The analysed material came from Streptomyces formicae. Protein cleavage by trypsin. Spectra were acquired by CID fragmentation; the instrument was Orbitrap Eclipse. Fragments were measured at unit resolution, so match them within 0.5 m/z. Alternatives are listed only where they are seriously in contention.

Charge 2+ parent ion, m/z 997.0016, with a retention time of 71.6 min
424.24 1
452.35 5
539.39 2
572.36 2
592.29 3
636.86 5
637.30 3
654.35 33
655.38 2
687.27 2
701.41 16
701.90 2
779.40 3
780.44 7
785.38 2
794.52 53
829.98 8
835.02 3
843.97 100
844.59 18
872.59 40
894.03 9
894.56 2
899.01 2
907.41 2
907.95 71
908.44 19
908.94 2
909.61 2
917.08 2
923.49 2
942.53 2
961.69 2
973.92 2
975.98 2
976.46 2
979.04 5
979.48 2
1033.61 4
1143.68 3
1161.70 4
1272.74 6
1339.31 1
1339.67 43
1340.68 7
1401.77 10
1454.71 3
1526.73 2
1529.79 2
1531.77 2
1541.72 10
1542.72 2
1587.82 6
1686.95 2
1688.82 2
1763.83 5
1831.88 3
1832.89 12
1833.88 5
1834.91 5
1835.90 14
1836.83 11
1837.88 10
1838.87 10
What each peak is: 592.29 [y5] | 1339.67 [y9] | 1454.71 [y10] | 1541.72 [y11] | 452.35 [b1] | 539.39 [b2] | 654.35 [b3] | 1143.68 [b5] | 1272.74 [b6] | 636.86 [b6 2+] | 1401.77 [b7] | 701.41 [b7 2+] | 1587.82 [b8] | 794.52 [b8 2+] | 1686.95 [b9] | 843.97 [b9 2+] | 872.59 [b10 2+] | 907.95 [b11 2+] | 655.38 [b3 isotope] | 1340.68 [y9 isotope] | 1542.72 [y11 isotope]
Leading candidate: [TMTpro]-FSDGK[TMTpro]EEWVGAC[Carbamidomethyl]
How sure: 99%
Mods: a TMTpro tag on the N-terminus, a TMTpro tag on K5 and carbamidomethylation on C12
Formula: C76[13C]14H135N17[15N]4O27S
Calculated monoisotopic mass: 1991.9908 Da
Backbone bonds with an ion: 10 of 11
Organism: Streptomyces formicae